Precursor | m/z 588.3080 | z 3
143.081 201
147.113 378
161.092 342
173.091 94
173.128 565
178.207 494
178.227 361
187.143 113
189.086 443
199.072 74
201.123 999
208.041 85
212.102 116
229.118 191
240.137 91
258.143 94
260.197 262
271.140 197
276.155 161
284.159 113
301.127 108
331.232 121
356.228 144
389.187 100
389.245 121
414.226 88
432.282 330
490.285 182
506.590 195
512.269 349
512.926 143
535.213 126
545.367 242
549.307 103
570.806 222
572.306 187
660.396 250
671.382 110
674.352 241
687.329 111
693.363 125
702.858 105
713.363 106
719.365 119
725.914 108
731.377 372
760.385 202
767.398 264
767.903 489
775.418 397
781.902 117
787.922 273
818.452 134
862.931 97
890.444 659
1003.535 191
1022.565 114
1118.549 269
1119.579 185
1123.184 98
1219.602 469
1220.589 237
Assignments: 147.113 -> y1 +K, 260.197 -> y2 +L, 331.232 -> y3 +A, 432.282 -> y4 +T, 545.367 -> y5 +I, 660.396 -> y6 +D, 775.418 -> y7 +D, 890.444 -> y8 +D, 1003.535 -> y9 +L, 1118.549 -> y10 +D, 1219.602 -> y11 +T, 731.377 -> y12²⁺ +K[GG], 787.922 -> y13²⁺ +I, 189.086 -> b2 +ST, 760.385 -> b6, 284.159 -> b3-H2O, 161.092 -> a2, 572.306 -> internal-IK[GG]TD
What it could be:
1. STIK[GG]TDLDDDITALK, 99%
Mods: a diglycine remnant of ubiquitin on K4 | Calculated mass: 1761.8996 Da | Error: +1.4 ppm | Bonds covered: 13 of 14 | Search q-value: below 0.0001 | Protein: Parafibromin (CDC73, Q6P1J9) | Protein positions: 195-209 | Neutral mass: 1761.902 Da

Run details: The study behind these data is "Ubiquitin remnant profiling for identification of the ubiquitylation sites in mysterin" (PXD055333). The sample comes from Homo sapiens. The sample: strain: HEK293T; material: cells; genotype: mysterin RING finger mutant (H4014N) overexpression; extract: K-ε-GG ubiquitin remnant peptide enrichment. Digestion: trypsin. Spectra were recorded on Orbitrap Fusion Lumos using HCD fragmentation.